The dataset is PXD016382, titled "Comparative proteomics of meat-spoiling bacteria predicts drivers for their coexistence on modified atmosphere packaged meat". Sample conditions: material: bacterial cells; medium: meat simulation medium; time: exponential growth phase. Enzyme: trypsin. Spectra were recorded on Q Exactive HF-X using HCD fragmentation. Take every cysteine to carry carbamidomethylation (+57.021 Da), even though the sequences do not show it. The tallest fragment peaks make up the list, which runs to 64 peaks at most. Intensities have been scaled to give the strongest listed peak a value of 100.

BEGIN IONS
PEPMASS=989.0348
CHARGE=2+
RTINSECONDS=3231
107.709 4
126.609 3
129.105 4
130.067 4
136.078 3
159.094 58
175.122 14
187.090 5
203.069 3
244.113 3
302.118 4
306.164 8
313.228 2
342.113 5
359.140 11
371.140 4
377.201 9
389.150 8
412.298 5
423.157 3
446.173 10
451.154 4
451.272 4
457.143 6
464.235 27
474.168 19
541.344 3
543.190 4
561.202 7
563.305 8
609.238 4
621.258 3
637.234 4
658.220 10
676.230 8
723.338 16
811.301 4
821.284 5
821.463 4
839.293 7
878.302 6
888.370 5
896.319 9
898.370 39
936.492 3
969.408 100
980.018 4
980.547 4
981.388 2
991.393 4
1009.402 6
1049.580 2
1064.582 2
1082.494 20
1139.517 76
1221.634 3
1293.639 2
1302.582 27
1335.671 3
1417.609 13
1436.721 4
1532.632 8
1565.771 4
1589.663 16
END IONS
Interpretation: KALVETNGDIDAAIDYLR (90%)
Modifications: none
Monoisotopic mass: 1976.0215 Da
Precursor error: +17.0 ppm
Intensity explained: 9%
Cleavages seen: 10 of 17
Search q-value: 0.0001
Source protein: Elongation factor Ts (tsf, A0A1D2K631)
Interpreted peaks: 175.122 (y1 +R), 451.272 (y3 +YL), 821.463 (y7), 936.492 (y8 +D), 1049.580 (y9 +I), 1221.634 (y11 +GD), 1335.671 (y12 +N), 1436.721 (y13 +T), 1565.771 (y14 +E), 313.228 (b3 +KAL), 412.298 (b4 +V), 541.344 (b5 +E), 980.018 (parent-H2O(2+)), 136.078 (imm Y)